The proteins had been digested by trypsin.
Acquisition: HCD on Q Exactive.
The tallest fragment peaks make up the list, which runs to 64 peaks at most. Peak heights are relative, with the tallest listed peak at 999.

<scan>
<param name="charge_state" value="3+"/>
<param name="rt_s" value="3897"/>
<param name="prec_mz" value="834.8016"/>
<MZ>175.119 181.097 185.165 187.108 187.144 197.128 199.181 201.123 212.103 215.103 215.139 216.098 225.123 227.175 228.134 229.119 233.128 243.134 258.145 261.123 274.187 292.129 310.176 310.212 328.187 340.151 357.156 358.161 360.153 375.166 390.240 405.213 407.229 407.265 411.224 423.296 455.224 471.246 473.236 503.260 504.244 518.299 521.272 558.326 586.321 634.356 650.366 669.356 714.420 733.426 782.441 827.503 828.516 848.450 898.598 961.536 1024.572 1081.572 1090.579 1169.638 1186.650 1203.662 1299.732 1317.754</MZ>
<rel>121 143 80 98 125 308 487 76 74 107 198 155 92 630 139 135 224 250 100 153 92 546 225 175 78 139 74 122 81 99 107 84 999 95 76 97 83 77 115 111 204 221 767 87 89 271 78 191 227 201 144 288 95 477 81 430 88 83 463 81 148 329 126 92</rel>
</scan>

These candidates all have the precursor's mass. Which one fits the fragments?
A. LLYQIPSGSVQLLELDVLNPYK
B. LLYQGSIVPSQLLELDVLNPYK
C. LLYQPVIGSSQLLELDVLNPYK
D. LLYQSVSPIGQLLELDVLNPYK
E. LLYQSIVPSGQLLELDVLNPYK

Selected: C, LLYQPVIGSSQLLELDVLNPYK. How many b and y ions match? 14 for A, 14 for B, 16 for C, 14 for D and 14 for E.

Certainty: 99%
Peak identities:
DV-CO internal	187.11
PV internal	197.13
a2	199.18
LD-CO internal	201.12
NP internal	212.10
DV internal	215.10
LE-CO internal	215.14
SQ internal	216.10
LE-H2O internal	225.12
b2	227.18
LN internal	228.13
LD internal	229.12
PY-CO internal	233.13
LE internal	243.13
IGS internal	258.15
PY internal	261.12
YQ internal	292.13
y2	310.18
PVI internal	310.21
LDV internal	328.19
ELD-H2O internal	340.15
ELD internal	358.16
GSSQ internal	360.15
NPY internal	375.17
b3	390.24
LYQ internal	405.21
y3	407.23
LELD internal	471.25
y4-H2O	503.26
y4-NH3	504.24
b4	518.30
y4	521.27
y5	634.36
y11-NH3^2+	650.37
b6	714.42
y6	733.43
b7	827.50
y7	848.45
y8	961.54
y9	1090.58
b11	1186.65
y10	1203.66
b12	1299.73